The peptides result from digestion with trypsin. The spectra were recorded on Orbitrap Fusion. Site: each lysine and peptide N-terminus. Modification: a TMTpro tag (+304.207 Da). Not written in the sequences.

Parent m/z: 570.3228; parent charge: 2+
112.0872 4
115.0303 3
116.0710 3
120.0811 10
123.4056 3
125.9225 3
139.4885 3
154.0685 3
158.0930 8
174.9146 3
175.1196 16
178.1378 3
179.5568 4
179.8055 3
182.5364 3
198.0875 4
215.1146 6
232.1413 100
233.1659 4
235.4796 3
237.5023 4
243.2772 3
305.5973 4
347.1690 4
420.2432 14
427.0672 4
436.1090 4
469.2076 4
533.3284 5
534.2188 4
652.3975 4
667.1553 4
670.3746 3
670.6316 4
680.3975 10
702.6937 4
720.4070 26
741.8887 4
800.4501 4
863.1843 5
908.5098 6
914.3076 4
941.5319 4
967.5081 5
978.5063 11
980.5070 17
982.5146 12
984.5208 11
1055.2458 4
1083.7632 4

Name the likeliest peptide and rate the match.
* DLFIDGR | confident

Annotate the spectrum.
y2 = 232.14, y6 = 720.41, y1 = 175.12, b1 = 420.24, b3 = 680.40, imm. F = 120.08, y1-NH3 = 158.09, y2-NH3 = 215.11, b5 = 908.51, b2 = 533.33, imm. R-NH3 = 112.09, a3 = 652.40, y3 = 347.17